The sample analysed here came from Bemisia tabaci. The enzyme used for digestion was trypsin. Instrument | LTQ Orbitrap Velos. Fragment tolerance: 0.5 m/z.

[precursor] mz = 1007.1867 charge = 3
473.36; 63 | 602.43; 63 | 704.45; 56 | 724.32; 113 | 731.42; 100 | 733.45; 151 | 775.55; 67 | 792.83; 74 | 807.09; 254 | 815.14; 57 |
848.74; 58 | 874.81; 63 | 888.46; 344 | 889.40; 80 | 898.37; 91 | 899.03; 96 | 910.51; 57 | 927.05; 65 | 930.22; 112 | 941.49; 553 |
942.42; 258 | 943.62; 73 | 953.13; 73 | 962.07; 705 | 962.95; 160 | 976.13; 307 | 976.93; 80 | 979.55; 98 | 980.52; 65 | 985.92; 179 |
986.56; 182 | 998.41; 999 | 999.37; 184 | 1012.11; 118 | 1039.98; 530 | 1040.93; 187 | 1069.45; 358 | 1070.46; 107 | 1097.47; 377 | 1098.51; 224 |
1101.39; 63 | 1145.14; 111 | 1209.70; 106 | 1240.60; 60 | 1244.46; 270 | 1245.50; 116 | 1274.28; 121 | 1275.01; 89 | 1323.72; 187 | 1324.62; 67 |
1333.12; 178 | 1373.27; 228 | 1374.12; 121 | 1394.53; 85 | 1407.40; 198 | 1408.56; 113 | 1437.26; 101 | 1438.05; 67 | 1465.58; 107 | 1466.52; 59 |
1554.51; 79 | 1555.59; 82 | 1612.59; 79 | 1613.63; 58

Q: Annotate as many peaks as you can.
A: y4 = 473.36, y6 = 731.42, y8 = 941.49, y9 = 998.41, y10 = 1097.47, y11 = 1244.46, y17 2+ = 976.13, y23 2+ = 1333.12, b9 = 1069.45, b12 = 1394.53, b13 = 1465.58, b13 2+ = 733.45, b14 = 1612.59, b14 2+ = 807.09, b15 2+ = 888.46, b16 2+ = 962.07, b18 2+ = 1039.98, b20 2+ = 1145.14, b21 2+ = 1209.70, b22 2+ = 1274.28, b23 2+ = 1323.72, b24 2+ = 1373.27, b25 2+ = 1437.26, b13-H2O 2+ = 724.32, y8 13C = 942.42, y9 13C = 999.37, b9 13C = 1070.46, y10 13C = 1098.51, y11 13C = 1245.50, b13 13C = 1466.52, b14 13C = 1613.63

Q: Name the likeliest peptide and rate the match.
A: ILKGEYDHLPEVAFYM(ox)VGPIEEVVQK
Confidence: 99%